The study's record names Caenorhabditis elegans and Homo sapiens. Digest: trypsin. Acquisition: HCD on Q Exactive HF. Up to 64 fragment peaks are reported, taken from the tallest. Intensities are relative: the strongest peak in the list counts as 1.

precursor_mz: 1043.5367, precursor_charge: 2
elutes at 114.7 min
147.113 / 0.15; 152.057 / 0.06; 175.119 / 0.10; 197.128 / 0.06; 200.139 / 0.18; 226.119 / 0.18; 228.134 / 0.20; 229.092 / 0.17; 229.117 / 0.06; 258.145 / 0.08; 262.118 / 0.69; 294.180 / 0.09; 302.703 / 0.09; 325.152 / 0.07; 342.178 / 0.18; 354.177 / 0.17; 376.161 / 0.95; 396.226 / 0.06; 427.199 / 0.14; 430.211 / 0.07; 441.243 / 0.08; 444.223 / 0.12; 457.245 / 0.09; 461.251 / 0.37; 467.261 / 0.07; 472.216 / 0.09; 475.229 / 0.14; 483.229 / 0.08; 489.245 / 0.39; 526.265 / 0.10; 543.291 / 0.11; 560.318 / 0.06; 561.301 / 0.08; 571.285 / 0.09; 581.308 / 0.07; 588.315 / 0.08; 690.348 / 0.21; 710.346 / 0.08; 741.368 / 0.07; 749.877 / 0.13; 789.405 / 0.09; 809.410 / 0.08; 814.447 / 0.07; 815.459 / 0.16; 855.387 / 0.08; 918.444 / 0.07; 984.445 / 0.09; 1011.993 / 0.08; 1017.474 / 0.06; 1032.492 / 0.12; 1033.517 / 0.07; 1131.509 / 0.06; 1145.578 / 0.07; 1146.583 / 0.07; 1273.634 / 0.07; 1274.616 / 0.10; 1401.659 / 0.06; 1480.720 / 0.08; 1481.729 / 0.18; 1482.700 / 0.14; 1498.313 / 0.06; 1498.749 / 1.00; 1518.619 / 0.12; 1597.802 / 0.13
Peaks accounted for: {"147.113": "y1", "561.301": "y5", "690.348": "y6", "789.405": "y7", "918.444": "y8", "1032.492": "y9", "1145.578": "y10", "1273.634": "y11", "1498.749": "y13", "749.877": "y13^2", "1597.802": "y14", "262.118": "b2", "376.161": "b3", "489.245": "b4", "588.315": "b5", "258.145": "y2-NH3", "543.291": "y5-H2O", "1481.729": "y13-NH3", "741.368": "y13-NH3^2", "472.216": "b4-NH3", "571.285": "b5-NH3", "461.251": "a4", "560.318": "a5", "197.128": "int. VP", "200.139": "int. NI-CO", "226.119": "int. PQ", "228.134": "int. NI", "229.092": "int. NN", "229.117": "int. EV", "342.178": "int. NNI", "354.177": "int. PQQ", "441.243": "int. NNIV", "467.261": "int. PQQL", "581.308": "int. PQQLN", "710.346": "int. PQQLNE", "1146.583": "y10 M+1"}
Leading candidate: FNNIVPQQLNEVENTAQK
P(correct): 0.99
Could also be: none found
Modified residues: none
Molecular formula: C90H144N26O31
Monoisotopic mass: 2085.0491 Da
Intensity explained: 73%
Backbone bonds with an ion: 12 of 17
Protein: Stress-induced protein 1 (sip-1, Q20363)
Protein positions: 35-52
Taxon: Caenorhabditis elegans
Neutral mass: 2085.059 Da
Cleavage: one end was not made by the enzyme
Order not shown by the fragments: F1-N2, P6-Q7, N14-Q17